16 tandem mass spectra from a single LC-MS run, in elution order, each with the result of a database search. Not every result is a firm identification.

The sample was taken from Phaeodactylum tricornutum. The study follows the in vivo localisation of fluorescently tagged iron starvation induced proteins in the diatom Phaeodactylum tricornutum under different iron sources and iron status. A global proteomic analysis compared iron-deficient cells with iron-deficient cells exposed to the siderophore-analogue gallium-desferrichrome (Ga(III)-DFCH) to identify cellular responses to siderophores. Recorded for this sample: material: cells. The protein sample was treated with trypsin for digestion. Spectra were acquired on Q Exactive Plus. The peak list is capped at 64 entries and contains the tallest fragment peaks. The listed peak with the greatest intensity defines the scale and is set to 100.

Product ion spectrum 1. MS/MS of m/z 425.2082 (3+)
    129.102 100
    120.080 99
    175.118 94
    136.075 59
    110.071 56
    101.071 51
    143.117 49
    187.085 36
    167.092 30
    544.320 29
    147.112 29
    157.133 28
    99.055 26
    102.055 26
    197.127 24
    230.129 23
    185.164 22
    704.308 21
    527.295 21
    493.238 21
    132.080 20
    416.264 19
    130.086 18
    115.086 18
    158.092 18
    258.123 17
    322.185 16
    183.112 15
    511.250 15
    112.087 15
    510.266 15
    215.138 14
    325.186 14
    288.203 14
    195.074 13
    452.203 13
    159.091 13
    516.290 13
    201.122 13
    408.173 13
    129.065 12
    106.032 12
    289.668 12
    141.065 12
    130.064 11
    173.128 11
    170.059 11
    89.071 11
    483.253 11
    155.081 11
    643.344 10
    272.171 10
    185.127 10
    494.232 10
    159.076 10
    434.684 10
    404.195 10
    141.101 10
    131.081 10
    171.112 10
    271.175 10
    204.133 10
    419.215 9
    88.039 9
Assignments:
- y(1), 175.118
- y(5), 704.308
- y(7)^2+, 452.203
- b(2), 258.123
- y(1)-NH3, 158.092
- y(6)-NH3^2+, 408.173
- a(2), 230.129
- Imm-D, 88.039
- Imm-Q, 101.071
- Imm-H, 110.071
- Imm-R-NH3, 112.087
- Imm-Y, 136.075
- Imm-W, 159.091
Assignment: AWIAQGH(cam)YDR, 0.25; else QLEDENQQLR picked at isotope +1, 0.10; else AWIAQGHYD(cam)R, 0.10

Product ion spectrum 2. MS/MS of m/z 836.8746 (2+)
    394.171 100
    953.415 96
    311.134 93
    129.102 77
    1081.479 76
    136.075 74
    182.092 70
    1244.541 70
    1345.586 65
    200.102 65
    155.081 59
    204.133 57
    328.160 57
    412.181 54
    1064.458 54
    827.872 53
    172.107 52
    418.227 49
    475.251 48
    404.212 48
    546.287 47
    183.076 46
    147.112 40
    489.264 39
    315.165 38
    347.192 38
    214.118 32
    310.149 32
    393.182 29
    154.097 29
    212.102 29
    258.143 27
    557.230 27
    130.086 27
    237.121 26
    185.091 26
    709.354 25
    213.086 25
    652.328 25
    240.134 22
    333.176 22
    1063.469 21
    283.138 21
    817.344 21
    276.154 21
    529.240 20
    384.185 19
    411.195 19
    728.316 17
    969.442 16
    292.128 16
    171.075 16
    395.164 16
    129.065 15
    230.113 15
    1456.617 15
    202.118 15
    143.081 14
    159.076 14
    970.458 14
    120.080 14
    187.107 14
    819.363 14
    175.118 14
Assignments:
- y(1), 147.112
- y(2), 276.154
- y(3), 347.192
- y(4), 418.227
- y(5), 489.264
- y(6), 652.328
- y(8), 953.415
- y(9), 1081.479
- y(10), 1244.541
- y(11), 1345.586
- b(2), 200.102
- b(3), 328.160
- y(1)-H2O, 129.102
- y(1)-NH3, 130.086
- y(2)-H2O, 258.143
- y(9)-H2O, 1063.469
- y(9)-NH3, 1064.458
- y(12)-NH3, 1456.617
- y(12)-H2O^2+, 728.316
- b(2)-H2O, 182.092
- b(2)-NH3, 183.076
- b(3)-H2O, 310.149
- b(3)-NH3, 311.134
- b(4)-H2O, 411.195
- b(4)-NH3, 412.181
- b(7)-H2O, 817.344
- a(2), 172.107
- precursor-H2O^2+, 827.872
- int AA, 143.081
- int QT-CO, 202.118
- int QT-H2O, 212.102
- int AAA, 214.118
- int QT, 230.113
- int YQ, 292.128
- Imm-Y, 136.075
Assignment: QAQTYQDE(cam)YAAAEK, 0.40; else QAQTYQDEYAAAE(cam)K, 0.20; else QAQTYQD(cam)EYAAAEK, 0.10

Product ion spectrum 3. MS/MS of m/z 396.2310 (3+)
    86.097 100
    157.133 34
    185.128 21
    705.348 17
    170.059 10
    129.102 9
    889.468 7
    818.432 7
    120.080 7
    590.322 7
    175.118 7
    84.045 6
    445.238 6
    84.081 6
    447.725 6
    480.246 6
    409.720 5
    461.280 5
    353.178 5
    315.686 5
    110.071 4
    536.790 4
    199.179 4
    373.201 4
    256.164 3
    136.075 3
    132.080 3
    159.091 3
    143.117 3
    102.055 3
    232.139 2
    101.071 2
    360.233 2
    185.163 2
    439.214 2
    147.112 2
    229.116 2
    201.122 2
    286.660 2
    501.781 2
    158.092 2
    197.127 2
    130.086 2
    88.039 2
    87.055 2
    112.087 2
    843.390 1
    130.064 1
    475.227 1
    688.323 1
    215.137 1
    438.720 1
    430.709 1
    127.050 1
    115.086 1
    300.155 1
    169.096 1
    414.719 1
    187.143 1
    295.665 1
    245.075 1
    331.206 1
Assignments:
- y(1), 175.118
- y(2), 360.233
- y(3), 461.280
- y(4), 590.322
- y(4)^2+, 295.665
- y(5), 705.348
- y(5)^2+, 353.178
- y(6), 818.432
- y(6)^2+, 409.720
- y(7), 889.468
- y(7)^2+, 445.238
- y(8)^2+, 501.781
- b(2), 185.128
- y(1)-NH3, 158.092
- y(4)-H2O^2+, 286.660
- y(5)-NH3, 688.323
- a(2), 157.133
- int ID-CO, 201.122
- int ID, 229.116
- int DE, 245.075
- int ALA, 256.164
- int AID, 300.155
- Imm-E-H2O, 84.045
- Imm-L/I, 86.097
- Imm-D, 88.039
- Imm-E, 102.055
- Imm-R-NH3, 112.087
Assignment: LALAIDETK(cam)R, 0.75

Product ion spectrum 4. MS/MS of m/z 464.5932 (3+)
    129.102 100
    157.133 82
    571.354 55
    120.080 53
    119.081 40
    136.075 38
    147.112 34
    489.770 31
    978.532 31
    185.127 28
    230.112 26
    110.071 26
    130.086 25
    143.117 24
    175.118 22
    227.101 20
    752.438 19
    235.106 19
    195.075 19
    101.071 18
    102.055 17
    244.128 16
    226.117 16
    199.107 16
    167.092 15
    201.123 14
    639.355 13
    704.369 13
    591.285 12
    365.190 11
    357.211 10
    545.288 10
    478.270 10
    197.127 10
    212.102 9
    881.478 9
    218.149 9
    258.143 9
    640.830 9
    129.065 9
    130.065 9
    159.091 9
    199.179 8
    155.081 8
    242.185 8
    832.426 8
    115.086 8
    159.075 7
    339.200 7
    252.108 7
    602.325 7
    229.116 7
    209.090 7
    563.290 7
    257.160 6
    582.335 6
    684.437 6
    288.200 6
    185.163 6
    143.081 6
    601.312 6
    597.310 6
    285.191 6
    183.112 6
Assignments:
- y(1), 147.112
- y(4), 582.335
- y(5), 639.355
- y(6), 752.438
- y(7), 881.478
- y(8), 978.532
- y(8)^2+, 489.770
- b(2), 185.127
- y(1)-H2O, 129.102
- y(1)-NH3, 130.086
- y(2)-H2O, 257.160
- y(2)-NH3, 258.143
- y(9)-NH3^2+, 545.288
- a(2), 157.133
- int LGH(cam), 365.190
- int PELGH(cam), 591.285
- int PELGH(cam)L, 704.369
- Imm-Q, 101.071
- Imm-E, 102.055
- Imm-H, 110.071
Assignment: ALTQPELGH(cam)LQK, 0.75

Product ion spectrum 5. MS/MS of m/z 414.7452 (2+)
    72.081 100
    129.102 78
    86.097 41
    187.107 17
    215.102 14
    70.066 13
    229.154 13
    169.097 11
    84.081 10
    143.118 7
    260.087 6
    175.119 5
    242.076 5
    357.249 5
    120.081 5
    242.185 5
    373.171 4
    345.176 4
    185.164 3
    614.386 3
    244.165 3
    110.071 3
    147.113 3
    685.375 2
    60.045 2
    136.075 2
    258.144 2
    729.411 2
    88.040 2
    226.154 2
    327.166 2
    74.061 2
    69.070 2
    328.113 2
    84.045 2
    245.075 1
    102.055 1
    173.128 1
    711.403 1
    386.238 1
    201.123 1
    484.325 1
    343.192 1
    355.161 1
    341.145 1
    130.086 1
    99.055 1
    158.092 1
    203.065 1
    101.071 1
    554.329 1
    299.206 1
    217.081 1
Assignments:
- y(2), 229.154
- y(3), 357.249
- y(6), 614.386
- y(7), 729.411
- b(2), 215.102
- y(7)-H2O, 711.403
- b(4)-H2O, 341.145
- a(2), 187.107
- int DS, 203.065
- int KP, 226.154
- int DSG-H2O, 242.076
- int LK, 242.185
- int SGL, 258.144
- int DSG, 260.087
- int GLK, 299.206
- int DSGL, 373.171
- int SGLK, 386.238
- Imm-S, 60.045
- Imm-P, 70.066
- Imm-V, 72.081
- Imm-K-NH3, 84.081
- Imm-L/I, 86.097
- Imm-D, 88.040
Assignment: VDSGLKPL, 0.40

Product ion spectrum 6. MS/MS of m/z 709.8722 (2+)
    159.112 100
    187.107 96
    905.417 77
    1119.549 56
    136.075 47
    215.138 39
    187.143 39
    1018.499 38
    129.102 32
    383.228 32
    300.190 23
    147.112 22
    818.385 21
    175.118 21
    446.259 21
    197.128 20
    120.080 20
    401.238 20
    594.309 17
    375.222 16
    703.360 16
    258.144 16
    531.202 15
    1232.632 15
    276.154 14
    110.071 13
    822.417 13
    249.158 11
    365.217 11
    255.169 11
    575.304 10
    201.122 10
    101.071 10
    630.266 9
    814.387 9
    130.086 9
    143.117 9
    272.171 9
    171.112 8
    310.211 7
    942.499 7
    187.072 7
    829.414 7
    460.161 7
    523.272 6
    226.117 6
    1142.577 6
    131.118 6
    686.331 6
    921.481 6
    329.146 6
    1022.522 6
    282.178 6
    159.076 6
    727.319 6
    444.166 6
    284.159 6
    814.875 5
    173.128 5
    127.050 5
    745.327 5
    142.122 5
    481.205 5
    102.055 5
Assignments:
- y(1), 147.112
- y(2), 276.154
- y(3), 375.222
- y(4), 446.259
- y(5), 575.304
- y(6), 703.360
- y(7), 818.385
- y(8), 905.417
- y(9), 1018.499
- y(10), 1119.549
- y(11), 1232.632
- b(2), 187.107
- b(3), 300.190
- b(4), 401.238
- y(1)-H2O, 129.102
- y(1)-NH3, 130.086
- y(2)-H2O, 258.144
- y(6)-NH3, 686.331
- b(3)-H2O, 282.178
- b(4)-H2O, 383.228
- a(2), 159.112
- int AV-CO, 143.117
- int AV, 171.112
- int LS-CO, 173.128
- int IT-CO, 187.143
- int IT-H2O, 197.128
- int LS, 201.122
- int IT, 215.138
- int QEA, 329.146
- Imm-Q, 101.071
- Imm-E, 102.055
Assignment: SVITLSDQEAVEK, 0.99
PTMs: none; Share of listed intensity explained: 71%; Cleavages seen: 11 of 12; Taxon: Phaeodactylum tricornutum; Stretches of unproven order: S1-V2

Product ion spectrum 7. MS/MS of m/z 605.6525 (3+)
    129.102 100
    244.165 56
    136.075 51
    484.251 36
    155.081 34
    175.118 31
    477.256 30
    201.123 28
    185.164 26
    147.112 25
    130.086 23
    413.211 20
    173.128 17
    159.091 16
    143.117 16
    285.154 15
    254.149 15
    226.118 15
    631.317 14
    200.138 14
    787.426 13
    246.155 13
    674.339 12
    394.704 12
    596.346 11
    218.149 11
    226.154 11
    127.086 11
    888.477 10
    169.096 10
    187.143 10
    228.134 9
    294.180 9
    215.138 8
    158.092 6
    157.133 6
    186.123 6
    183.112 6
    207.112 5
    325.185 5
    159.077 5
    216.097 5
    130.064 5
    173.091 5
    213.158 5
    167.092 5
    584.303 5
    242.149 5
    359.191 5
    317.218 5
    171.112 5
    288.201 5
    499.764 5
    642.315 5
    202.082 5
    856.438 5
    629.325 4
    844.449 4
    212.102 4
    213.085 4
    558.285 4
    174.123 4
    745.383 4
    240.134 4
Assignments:
- y(1), 147.112
- y(2), 218.149
- y(3), 317.218
- y(7), 787.426
- y(8), 888.477
- b(2), 285.154
- b(3), 413.211
- b(4), 484.251
- b(5), 631.317
- b(8), 856.438
- y(1)-NH3, 130.086
- y(2)-H2O, 200.138
- y(2)-NH3, 201.123
- y(12)-NH3^2+, 584.303
- a(1), 129.102
- int PGA, 226.118
Assignment: (cam)-VQQAFPGAATNDQLVAK, 0.75

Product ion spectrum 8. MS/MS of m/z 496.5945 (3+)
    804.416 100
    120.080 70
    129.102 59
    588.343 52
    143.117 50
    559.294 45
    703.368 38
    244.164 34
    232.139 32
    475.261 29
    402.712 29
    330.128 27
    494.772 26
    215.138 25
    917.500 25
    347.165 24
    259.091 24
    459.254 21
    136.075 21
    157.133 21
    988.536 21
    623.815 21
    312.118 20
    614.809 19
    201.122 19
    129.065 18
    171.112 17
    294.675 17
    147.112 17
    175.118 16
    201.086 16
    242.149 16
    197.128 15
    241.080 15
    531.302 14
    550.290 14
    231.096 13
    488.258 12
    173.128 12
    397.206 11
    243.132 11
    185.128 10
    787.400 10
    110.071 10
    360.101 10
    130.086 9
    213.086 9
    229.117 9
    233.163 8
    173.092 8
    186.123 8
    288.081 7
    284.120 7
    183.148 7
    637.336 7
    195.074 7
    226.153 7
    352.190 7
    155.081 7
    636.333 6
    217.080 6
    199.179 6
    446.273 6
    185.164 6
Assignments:
- y(1), 175.118
- y(2), 347.165
- y(3), 475.261
- y(4), 588.343
- y(4)^2+, 294.675
- y(5), 703.368
- y(5)^2+, 352.190
- y(6), 804.416
- y(6)^2+, 402.712
- y(7), 917.500
- y(7)^2+, 459.254
- y(8), 988.536
- y(8)^2+, 494.772
- y(9)^2+, 559.294
- y(10)^2+, 623.815
- b(2), 129.065
- b(3), 242.149
- y(9)-H2O^2+, 550.290
- y(10)-H2O^2+, 614.809
- int GI-CO, 143.117
- int AI-CO, 157.133
- int GI, 171.112
- int EA-CO, 173.092
- int AI, 185.128
- int IT-H2O, 197.128
- int EA, 201.086
- int DL-CO, 201.122
- int IT, 215.138
- int TD, 217.080
- int DL, 229.117
- int EE-CO, 231.096
- int EE-H2O, 241.080
- int IE, 243.132
- int EE, 259.091
- int EEA-H2O, 312.118
- int EEA, 330.128
Assignment: AGIEEAITDLKD(cam)R, 0.70

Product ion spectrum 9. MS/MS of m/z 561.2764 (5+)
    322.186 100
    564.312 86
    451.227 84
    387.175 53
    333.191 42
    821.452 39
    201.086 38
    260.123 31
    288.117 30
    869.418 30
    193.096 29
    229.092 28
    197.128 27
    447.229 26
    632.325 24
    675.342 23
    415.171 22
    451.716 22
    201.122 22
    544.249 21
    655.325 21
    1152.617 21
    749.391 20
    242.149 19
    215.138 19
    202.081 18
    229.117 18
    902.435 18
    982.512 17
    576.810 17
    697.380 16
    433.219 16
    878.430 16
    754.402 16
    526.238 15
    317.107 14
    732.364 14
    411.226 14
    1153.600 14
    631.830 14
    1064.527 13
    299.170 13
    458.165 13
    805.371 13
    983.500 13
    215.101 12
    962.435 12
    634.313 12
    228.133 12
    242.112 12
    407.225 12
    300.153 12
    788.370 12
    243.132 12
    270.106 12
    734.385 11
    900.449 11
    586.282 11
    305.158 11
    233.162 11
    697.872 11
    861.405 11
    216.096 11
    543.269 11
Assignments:
- y(2), 322.186
- y(3), 451.227
- y(4), 564.312
- y(6), 749.391
- y(7), 878.430
- y(9), 1064.527
- b(17)^2+, 962.435
- y(2)-NH3, 305.158
- y(3)-H2O, 433.219
- y(5)-NH3, 675.342
- y(6)-NH3, 732.364
- y(7)-NH3, 861.405
- y(17)-H2O^2+, 983.500
- int AAV, 242.149
- int GQL, 299.170
- int SND, 317.107
Assignment: SVSNDWEEHAAVKHFSVEGQLEFR picked at isotope +1, 0.90
PTMs: none; Share of listed intensity explained: 33%; Cleavages seen: 6 of 23; Taxon: Phaeodactylum tricornutum; Stretches of unproven order: S1-F15, S16-V17, G19-Q20, F23-R24

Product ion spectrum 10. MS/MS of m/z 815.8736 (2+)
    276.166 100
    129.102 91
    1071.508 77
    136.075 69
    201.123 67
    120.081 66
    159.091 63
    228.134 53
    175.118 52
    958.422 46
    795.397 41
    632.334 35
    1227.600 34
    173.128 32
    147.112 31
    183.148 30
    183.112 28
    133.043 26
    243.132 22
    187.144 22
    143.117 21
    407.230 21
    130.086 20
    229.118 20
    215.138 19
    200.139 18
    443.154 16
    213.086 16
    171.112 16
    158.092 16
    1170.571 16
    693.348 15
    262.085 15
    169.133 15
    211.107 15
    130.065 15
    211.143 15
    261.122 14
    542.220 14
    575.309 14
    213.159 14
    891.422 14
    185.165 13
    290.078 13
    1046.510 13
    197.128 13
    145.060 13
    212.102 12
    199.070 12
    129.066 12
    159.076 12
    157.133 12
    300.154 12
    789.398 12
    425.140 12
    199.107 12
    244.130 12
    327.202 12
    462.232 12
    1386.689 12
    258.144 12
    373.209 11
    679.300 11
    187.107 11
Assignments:
- y(1), 175.118
- y(2), 276.166
- y(4), 462.232
- y(5), 575.309
- y(6), 632.334
- y(7), 795.397
- y(8), 958.422
- y(9), 1071.508
- y(10), 1170.571
- y(11), 1227.600
- y(1)-NH3, 158.092
- b(6)-H2O, 443.154
- b(7)-H2O, 542.220
- a(2), 145.060
- int SGV, 244.130
- int LAD, 300.154
- Imm-Y, 136.075
Assignment: DGSGSGVLM(diox)YGLADTR, 0.90
PTMs: dioxidation on M9; Share of listed intensity explained: 36%; Cleavages seen: 10 of 15; Taxon: Phaeodactylum tricornutum; Stretches of unproven order: D1-S5, A13-D14

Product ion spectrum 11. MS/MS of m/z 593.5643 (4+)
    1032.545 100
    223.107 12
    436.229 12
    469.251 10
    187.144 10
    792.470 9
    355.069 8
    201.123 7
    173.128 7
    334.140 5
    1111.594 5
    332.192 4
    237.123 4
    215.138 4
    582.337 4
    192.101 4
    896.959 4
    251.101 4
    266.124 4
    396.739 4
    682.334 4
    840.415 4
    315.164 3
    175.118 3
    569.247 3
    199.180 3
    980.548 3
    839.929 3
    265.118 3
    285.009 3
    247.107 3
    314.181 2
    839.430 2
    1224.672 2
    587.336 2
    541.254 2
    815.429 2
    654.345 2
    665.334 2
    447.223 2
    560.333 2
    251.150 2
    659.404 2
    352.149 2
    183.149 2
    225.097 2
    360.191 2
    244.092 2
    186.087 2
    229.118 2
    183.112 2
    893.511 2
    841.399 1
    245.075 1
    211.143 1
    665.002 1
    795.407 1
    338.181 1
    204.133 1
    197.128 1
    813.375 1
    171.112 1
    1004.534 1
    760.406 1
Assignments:
- y(2), 204.133
- y(3), 332.192
- y(4), 469.251
- y(5), 582.337
- y(7), 792.470
- y(7)^2+, 396.739
- y(8), 893.511
- y(9), 980.548
- y(10), 1111.594
- y(11), 1224.672
- y(14)^2+, 760.406
- y(15)^2+, 840.415
- y(16)^2+, 896.959
- b(2), 201.123
- y(3)-H2O, 314.181
- y(3)-NH3, 315.164
- b(2)-H2O, 183.112
- b(4)-H2O, 447.223
- a(2), 173.128
- int SYT-H2O, 334.140
- int SHL, 338.181
- int SYT, 352.149
- int IHQG, 436.229
Assignment: ISYTILC(cam)ASHLMSTPLIHQGK picked at isotope +1, 0.99
PTMs: carbamidomethylation on C7; Share of listed intensity explained: 31%; Cleavages seen: 13 of 20; Taxon: Phaeodactylum tricornutum; Stretches of unproven order: I1-S2, Y3-I5, A8-H10, P15-L16, G20-K21

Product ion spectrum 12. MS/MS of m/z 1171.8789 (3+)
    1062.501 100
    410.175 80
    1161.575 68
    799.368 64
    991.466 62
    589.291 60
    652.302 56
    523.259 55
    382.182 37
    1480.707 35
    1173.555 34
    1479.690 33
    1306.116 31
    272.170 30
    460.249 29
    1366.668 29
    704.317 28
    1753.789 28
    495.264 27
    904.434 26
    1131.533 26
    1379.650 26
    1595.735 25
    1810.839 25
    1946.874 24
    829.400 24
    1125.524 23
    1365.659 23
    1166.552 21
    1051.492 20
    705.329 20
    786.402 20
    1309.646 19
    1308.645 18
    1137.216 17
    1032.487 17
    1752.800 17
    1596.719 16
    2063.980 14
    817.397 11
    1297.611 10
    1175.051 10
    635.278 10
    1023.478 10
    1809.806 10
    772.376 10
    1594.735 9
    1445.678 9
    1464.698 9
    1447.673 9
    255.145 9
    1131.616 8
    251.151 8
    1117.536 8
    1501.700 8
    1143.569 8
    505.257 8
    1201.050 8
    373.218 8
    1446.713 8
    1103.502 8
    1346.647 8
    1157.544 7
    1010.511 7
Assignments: none
Assignment: none found

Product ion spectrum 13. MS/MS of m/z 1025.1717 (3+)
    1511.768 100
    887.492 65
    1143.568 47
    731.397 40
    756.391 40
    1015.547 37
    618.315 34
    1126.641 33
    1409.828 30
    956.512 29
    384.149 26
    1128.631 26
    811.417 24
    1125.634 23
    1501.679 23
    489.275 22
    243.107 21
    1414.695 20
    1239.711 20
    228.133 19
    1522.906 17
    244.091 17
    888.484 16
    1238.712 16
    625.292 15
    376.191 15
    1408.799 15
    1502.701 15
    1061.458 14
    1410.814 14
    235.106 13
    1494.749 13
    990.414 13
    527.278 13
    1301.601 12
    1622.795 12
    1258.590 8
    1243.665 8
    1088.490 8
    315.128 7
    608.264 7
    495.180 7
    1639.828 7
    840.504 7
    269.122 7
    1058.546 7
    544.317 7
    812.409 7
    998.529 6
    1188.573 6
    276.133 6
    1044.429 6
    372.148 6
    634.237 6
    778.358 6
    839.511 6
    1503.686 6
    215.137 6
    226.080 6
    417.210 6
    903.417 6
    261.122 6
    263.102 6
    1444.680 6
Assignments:
- y(4), 544.317
- y(8), 956.512
- b(6), 778.358
- b(8), 1088.490
- b(10), 1301.601
- b(11), 1414.695
Assignment: KEDLEYYFVNLLENEDTPESVQLQR picked at isotope +2, 0.70

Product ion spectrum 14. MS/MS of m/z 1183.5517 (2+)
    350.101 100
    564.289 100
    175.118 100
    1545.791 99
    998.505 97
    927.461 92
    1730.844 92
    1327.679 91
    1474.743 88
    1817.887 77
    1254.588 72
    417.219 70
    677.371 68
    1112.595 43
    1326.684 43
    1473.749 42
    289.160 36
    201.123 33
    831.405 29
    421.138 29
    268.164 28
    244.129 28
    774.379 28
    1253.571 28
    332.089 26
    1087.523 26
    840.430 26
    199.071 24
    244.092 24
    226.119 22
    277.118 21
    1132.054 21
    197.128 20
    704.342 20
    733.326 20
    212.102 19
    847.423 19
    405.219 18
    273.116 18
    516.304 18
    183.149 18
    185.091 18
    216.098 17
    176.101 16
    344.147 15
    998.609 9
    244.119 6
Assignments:
- y(1), 175.118
- y(2), 289.160
- y(4), 417.219
- y(5), 564.289
- y(6), 677.371
- y(7), 840.430
- y(8), 927.461
- y(9), 998.505
- y(12), 1327.679
- y(13), 1474.743
- y(16), 1730.844
- y(17), 1817.887
- b(3), 350.101
- b(4), 421.138
- b(3)-H2O, 332.089
- int QS, 216.098
Assignment: DSM(ox)AQSGQAFN(deam)TLASYIFGANR, 0.60; else DSM(ox)AQSGQAFNTLASYIFGANR picked at isotope +1, 0.15; else DSM(ox)AQSGQ(deam)AFNTLASYIFGANR, 0.10
Taxon: Phaeodactylum tricornutum

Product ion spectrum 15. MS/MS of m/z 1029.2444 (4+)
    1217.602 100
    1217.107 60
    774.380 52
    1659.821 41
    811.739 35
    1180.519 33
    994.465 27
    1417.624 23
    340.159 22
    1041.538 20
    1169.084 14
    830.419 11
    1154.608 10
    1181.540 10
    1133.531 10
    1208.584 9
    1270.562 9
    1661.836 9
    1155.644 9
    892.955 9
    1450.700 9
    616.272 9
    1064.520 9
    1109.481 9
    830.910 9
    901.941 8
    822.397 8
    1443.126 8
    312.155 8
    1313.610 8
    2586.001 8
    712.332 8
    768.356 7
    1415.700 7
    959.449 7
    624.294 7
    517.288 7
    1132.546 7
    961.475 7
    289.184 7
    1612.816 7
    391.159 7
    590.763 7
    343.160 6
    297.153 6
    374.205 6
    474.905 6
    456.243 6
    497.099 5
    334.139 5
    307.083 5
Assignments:
- y(6), 822.397
- y(8), 994.465
- y(9), 1109.481
- y(10), 1180.519
- y(10)^2+, 590.763
- y(15), 1659.821
- y(15)^2+, 830.419
- y(17)^2+, 961.475
- y(22)^2+, 1217.107
- y(22)^3+, 811.739
- y(22)-NH3^2+, 1208.584
- int AQP, 297.153
- int VADG, 343.160
- y(22)^2+ isotope, 1217.602
Assignment: TSVATNM(ox)AFEDELGAQPPLGFFDPLGLVADGDQEKFDR, 0.30; else TSVATNM(ox)AFENELGAQPPLGFFDPLGLVADGDQEKFDR picked at isotope +1, 0.25

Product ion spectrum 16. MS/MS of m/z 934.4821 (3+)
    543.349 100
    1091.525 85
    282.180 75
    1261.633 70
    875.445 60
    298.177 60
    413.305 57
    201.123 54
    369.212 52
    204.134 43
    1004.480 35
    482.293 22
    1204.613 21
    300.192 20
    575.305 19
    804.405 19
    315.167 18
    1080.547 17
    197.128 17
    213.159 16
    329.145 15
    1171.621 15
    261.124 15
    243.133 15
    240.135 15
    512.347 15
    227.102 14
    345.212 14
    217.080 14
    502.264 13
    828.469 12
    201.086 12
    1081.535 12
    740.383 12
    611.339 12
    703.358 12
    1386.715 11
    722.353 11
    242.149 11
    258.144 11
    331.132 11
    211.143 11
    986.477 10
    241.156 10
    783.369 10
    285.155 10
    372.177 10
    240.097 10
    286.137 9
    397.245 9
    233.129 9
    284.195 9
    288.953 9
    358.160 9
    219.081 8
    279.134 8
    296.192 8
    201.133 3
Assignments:
- y(4), 575.305
- y(5), 703.358
- y(6), 804.405
- y(7), 875.445
- y(8), 1004.480
- y(9), 1091.525
- y(10), 1204.613
- y(11), 1261.633
- b(2), 201.123
- b(3), 300.192
- b(5), 512.347
- y(2)-H2O, 315.167
- y(8)-H2O, 986.477
- b(3)-H2O, 282.180
- b(10)-H2O, 1080.547
- b(10)-NH3, 1081.535
- int EA, 201.086
- int VL, 213.159
- int TD, 217.080
- int GLS-H2O, 240.135
- int EL, 243.133
- int GLS, 258.144
- int IGL, 284.195
- int VND, 329.145
- int VEE, 358.160
- int EEL, 372.177
Assignment: VTVLVNDVEELTDIGLSEATQELE(cam)K, 0.25; else VTVLVNDVEELTDIGLSEATQE(cam)LEK, 0.10; else VTVLVNDVEELTDIGLSEATQELEK(cam), 0.05